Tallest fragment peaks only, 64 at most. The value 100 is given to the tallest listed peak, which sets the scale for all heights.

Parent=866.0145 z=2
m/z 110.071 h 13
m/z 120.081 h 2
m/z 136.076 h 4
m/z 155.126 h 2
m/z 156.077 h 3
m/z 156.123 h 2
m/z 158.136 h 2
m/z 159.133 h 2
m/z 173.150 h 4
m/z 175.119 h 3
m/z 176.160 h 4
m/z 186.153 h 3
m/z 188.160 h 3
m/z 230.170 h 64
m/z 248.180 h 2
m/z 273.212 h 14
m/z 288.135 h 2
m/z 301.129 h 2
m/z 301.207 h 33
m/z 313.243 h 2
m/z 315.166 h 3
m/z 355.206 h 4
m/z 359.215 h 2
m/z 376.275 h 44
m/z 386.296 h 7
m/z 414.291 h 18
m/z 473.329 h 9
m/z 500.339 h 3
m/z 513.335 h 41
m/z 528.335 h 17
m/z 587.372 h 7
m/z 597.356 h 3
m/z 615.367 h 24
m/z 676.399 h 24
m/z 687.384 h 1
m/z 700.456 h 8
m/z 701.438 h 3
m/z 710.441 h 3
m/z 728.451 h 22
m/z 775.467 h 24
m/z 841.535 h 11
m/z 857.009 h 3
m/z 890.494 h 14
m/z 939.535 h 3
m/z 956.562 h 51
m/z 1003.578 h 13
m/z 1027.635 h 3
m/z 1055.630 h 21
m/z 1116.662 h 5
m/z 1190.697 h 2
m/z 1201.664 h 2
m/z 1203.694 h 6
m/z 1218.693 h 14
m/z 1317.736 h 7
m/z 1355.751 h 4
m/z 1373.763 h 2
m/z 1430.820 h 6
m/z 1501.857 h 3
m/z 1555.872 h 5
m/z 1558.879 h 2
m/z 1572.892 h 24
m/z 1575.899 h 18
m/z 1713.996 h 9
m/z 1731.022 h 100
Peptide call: (+229.16)-ALNSIIDVYHK(+229.16)
Confidence: 99%
Chemical formula: C74[13C]8H133N17[15N]2O21
Calculated mass: 1730.0133 Da
Precursor mass error: +0.7 ppm
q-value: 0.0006
Organism: Homo sapiens
Neutral mass: 1730.014 Da
Peak labels:
ion	m/z
prec+	1731.022
whole tag	230.170
b7+	956.562
y1+	376.275
y2+	513.335
b1+	301.207
y3+	676.399
b4+	615.367
y4+	775.467
b5+	728.451
b8+	1055.630
b2+	414.291
b3+	528.335
b9+	1218.693
y5+	890.494
a1+	273.212
y6+	1003.578
imm H	110.071
b6+	841.535
a5+	700.456
y9+	1317.736
a4+	587.372
a2+	386.296
y8+	1203.694
y10+	1430.820
y7+	1116.662
b10+	1355.751
imm Y	136.076
prec-H2O++	857.009
a3+	500.339
b4-H2O+	597.356
b5-H2O+	710.441
int LNS	315.166
b7-NH3+	939.535
a8+	1027.635
a9+	1190.697
int YH	301.129
b9-NH3+	1201.664

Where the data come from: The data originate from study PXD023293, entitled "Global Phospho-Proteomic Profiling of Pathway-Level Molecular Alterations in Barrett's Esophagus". Source organism: Homo sapiens. Conditions of this sample: material: esophageal biopsy; multiplexed: Barrett's esophagus, paired adjacent normal and non-Barrett's control biopsies. The digesting enzyme was trypsin. The experiment used Q Exactive HF-X as its mass spectrometer. Multiply charged fragments may be listed at their singly charged m/z, since the data were charge-deconvoluted.